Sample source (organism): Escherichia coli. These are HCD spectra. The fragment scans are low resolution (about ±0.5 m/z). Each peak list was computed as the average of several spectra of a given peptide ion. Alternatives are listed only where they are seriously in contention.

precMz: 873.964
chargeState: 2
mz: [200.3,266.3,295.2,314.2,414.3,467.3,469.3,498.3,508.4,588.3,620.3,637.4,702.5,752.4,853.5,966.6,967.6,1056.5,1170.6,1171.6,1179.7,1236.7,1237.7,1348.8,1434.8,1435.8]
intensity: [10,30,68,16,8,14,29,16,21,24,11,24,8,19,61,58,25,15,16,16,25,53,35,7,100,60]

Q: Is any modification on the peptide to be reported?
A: Affirmative: a heavy SILAC label on L15.

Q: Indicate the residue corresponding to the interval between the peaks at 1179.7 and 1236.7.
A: The gap amounts to 57.0; the matching residue is glycine (G) at residue mass 57.0.

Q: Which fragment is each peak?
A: 266.3 -> y2 +L[Label:13C(6)]K, 508.4 -> y4 +EL, 637.4 -> y5 +E, 752.4 -> y6 +D, 853.5 -> y7 +T, 966.6 -> y8 +I, 1179.7 -> y10 +NV, 1236.7 -> y11 +G, 1434.8 -> y13 +PT, 620.3 -> y5-17, 295.2 -> b3-18, 967.6 -> y8 M+1, 1237.7 -> y11 M+1, 1435.8 -> y13 M+1

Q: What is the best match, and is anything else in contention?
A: PTNPTGNVITDEELL[Label:13C(6)]K - 99%

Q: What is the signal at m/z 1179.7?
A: The peak at m/z 1179.7 is assigned to y10, which represents the last 10 residues (NVITDEELLK), charge 1+.

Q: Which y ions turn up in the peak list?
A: y2, y4, y5, y6, y7, y8, y10, y11 and y13.

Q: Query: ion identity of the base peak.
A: At m/z 1434.8 the ion is y13, which denotes the last 13 residues (PTGNVITDEELLK), charge 1+.